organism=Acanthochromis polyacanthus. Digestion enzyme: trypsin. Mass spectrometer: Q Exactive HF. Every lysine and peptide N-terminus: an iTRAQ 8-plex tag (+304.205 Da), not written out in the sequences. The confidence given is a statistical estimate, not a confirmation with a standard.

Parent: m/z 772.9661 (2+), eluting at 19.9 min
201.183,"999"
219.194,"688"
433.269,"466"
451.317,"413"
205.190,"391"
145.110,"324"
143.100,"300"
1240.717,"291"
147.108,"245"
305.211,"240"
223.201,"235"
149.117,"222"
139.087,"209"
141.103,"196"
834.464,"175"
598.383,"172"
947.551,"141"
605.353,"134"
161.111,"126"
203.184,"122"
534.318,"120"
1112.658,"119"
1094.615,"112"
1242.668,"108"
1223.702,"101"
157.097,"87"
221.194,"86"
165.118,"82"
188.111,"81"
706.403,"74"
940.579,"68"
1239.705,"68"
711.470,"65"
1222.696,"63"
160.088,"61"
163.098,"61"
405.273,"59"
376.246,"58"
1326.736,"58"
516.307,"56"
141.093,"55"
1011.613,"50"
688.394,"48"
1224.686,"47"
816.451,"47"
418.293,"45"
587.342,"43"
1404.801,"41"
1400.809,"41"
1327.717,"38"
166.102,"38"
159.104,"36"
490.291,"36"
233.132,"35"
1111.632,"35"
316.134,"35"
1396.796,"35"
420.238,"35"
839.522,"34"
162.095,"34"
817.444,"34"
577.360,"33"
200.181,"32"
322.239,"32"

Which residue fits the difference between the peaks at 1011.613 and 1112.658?
The gap is 101.045, which matches threonine (T), residue mass 101.048.

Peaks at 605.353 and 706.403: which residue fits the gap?
A gap of 101.050 fits threonine (T), residue mass 101.048.

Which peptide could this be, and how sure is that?
QTATQLFK
Match confidence: 99%

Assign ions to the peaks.
y1 (451.317), y2 (598.383), y3 (711.470), y4 (839.522), y5 (940.579), y6 (1011.613), y7 (1112.658), b1 (433.269), b2 (534.318), b3 (605.353), b4 (706.403), b5 (834.464), b6 (947.551), b7 (1094.615), b2-H2O (516.307), b3-H2O (587.342), b4-H2O (688.394), b5-H2O (816.451), b5-NH3 (817.444), a1 (405.273), a3 (577.360), whole tag (305.211)

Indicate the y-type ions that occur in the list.
y1, y2, y3, y4, y5, y6 and y7.